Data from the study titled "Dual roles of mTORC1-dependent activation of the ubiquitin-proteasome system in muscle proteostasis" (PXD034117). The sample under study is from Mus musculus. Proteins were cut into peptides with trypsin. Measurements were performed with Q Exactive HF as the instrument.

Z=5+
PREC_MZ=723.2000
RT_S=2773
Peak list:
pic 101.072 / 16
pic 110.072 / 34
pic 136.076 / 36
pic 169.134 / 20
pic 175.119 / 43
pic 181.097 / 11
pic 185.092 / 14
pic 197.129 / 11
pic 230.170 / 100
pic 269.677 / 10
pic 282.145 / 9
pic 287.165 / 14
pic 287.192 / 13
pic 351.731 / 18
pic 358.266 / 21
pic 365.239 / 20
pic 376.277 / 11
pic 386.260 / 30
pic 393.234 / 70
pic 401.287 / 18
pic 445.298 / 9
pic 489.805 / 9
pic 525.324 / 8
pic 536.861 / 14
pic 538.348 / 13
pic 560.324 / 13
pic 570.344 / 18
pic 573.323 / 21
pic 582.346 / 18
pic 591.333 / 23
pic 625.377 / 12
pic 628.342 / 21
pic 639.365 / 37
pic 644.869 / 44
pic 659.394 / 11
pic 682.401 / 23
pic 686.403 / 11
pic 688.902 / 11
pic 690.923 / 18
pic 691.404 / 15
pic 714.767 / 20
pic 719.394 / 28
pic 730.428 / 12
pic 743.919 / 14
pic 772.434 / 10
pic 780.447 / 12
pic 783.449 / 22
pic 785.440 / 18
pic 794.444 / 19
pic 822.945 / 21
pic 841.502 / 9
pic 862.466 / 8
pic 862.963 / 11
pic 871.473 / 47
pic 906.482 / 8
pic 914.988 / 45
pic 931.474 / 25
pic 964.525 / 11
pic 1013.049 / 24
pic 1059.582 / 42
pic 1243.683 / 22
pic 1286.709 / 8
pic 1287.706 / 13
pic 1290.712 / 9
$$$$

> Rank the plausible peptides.
[+229.1629]-YPTQPDK[+229.1629]PTTPVSPSASRPSLYTGSHLLR
Estimated probability: 99%

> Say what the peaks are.
101.072 imm Q | 110.072 imm H | 136.076 imm Y | 169.134 PV-CO internal | 175.119 y1 | 185.092 SP internal | 197.129 PV internal | 230.170 intact tag | 269.677 y4^2+ | 365.239 a1 | 393.234 b1 | 401.287 y3 | 538.348 y4 | 570.344 PDK[+229.1629] internal | 573.323 b3-H2O | 591.333 b3 | 625.377 y5 | 644.869 b7^2+ | 682.401 y6 | 719.394 b4 | 743.919 b9^2+ | 783.449 y7 | 785.440 b10-H2O^2+ | 794.444 b10^2+ | 822.945 y15^2+ | 862.466 y16-H2O^2+ | 862.963 y16-NH3^2+ | 871.473 y16^2+ | 906.482 y17-NH3^2+ | 914.988 y17^2+ | 931.474 b6 | 964.525 y18^2+ | 1013.049 y19^2+ | 1243.683 y11

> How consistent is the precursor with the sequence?
With a calculated m/z of 723.1975, the error comes to +3.4 ppm.

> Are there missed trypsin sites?
No site was missed.